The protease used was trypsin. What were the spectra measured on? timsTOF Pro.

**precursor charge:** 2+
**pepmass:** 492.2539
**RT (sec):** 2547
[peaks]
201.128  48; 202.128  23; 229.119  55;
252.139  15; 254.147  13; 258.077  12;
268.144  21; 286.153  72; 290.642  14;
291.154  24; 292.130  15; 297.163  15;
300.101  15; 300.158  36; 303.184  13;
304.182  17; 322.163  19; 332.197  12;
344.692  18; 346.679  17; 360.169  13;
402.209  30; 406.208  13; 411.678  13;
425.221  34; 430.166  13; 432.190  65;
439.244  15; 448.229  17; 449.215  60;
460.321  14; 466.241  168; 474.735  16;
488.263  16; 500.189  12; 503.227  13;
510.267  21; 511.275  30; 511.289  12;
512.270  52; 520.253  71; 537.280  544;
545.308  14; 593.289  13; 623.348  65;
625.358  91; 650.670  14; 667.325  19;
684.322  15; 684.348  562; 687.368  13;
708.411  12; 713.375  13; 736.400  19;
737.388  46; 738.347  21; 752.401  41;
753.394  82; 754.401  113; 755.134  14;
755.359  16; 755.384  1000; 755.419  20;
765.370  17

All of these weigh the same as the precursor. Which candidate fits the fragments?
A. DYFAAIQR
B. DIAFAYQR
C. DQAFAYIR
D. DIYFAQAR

DIAFAYQR, candidate B.

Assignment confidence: 0.98
Annotated peaks:
y3 466.241
y4 537.280
y5 684.348
y6 755.384
b2 229.119
b3 300.158
y2-NH3 286.153
y3-H2O 448.229
y3-NH3 449.215
y4-NH3 520.253
y5-NH3 667.325
internal YQ 292.130
internal IAF 332.197